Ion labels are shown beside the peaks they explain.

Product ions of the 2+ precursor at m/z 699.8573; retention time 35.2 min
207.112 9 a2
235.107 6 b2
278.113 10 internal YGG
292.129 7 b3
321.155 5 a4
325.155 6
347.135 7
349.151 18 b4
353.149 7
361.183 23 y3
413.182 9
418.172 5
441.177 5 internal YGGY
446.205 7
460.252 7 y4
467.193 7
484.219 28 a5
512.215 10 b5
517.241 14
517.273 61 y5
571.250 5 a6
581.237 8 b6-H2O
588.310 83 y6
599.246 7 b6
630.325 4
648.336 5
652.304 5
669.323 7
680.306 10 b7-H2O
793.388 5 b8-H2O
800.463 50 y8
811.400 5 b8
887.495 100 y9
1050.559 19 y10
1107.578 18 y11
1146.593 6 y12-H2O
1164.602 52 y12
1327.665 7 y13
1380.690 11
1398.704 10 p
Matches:
- AYGGYSVLAGVGER - 0.99
Formula: C62H95N17O20
Monoisotopic mass: 1397.6939 Da
Mass error: +4.4 ppm
Share of listed intensity explained: 86%
Protein: ATP synthase subunit beta (atpD, Q9A2V9)
Location: 232-245
Taxon: Caulobacter vibrioides
Measured neutral mass: 1397.700 Da

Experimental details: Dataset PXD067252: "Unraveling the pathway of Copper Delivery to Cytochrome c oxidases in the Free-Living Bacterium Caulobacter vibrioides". The sample was taken from Caulobacter vibrioides NA1000. Sample details: strain: NA1000; material: whole cells. The proteins had been digested by trypsin. Spectra from timsTOF Pro.